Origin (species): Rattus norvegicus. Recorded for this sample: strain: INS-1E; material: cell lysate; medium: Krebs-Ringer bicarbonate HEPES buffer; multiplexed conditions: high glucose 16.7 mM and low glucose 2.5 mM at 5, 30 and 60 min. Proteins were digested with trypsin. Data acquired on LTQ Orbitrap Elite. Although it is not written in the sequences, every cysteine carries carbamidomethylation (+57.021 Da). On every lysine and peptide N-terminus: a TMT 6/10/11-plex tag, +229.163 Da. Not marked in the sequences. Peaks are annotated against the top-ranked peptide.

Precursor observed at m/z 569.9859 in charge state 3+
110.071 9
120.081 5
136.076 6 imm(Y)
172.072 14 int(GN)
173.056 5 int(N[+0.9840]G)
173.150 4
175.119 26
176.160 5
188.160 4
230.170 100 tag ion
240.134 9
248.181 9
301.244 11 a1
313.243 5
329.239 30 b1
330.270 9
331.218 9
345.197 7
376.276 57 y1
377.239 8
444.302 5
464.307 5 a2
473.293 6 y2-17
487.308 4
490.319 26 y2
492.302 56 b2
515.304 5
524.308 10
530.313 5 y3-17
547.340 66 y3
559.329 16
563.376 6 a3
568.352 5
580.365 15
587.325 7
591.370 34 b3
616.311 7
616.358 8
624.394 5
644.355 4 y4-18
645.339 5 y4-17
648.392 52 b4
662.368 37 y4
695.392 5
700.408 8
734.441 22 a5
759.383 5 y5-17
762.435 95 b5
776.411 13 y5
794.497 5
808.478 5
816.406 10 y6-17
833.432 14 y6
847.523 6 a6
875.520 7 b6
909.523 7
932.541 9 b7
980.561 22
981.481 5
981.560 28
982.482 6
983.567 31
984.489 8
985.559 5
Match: VYVGNLGNN[+0.9840]GNK [high]
Mods: deamidation on N9; Chemical formula: C69[13C]8H124N18[15N]2O23; Monoisotopic mass: 1706.9357 Da; Error: +0.1 ppm; Cleavages seen: 11 of 11; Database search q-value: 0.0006; Neutral mass: 1706.936 Da; Order taken from the database: none